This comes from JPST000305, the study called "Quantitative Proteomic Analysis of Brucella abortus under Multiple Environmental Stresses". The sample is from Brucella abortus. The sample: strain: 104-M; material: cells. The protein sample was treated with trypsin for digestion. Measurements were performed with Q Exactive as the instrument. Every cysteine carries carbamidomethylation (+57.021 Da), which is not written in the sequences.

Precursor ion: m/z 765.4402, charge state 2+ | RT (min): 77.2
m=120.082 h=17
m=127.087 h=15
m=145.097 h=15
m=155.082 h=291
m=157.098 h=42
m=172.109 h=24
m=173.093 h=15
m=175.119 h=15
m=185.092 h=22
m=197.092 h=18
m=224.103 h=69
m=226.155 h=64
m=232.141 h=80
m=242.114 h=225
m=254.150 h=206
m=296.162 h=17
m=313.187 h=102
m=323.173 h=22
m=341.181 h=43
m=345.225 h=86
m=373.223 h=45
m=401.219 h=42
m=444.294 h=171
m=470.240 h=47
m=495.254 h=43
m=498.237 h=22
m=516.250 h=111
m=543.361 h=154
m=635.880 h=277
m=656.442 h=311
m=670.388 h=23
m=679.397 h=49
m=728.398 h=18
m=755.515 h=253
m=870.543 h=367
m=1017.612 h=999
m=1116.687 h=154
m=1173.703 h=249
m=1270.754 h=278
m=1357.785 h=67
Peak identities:
y1 175.119
y2 232.141
y3 345.225
y4 444.294
y5 543.361
y6 656.442
y7 755.515
y8 870.543
y9 1017.612
y10 1116.687
y11 1173.703
y12 1270.754
y12²⁺ 635.880
y13 1357.785
y13²⁺ 679.397
b2 173.093
y13-H2O²⁺ 670.388
b2-H2O 155.082
b3-H2O 242.114
b6-H2O 495.254
a2 145.097
internal GV 157.098
internal SP 185.092
internal PGV 254.150
internal SPGV 341.181
internal PGVF 401.219
internal PGVFD 516.250
immonium F 120.082
Likeliest peptide: ATSPGVFDVLVVLGR [0.99]
Modified residues: none
Chemical formula: C70H116N18O20
Theoretical neutral mass: 1528.8613 Da
Explained intensity: 91%
Backbone bonds with an ion: 13 of 14
Taxon: Brucella abortus
Precursor neutral mass: 1528.866 Da
Residues whose order the peaks leave open: A1-T2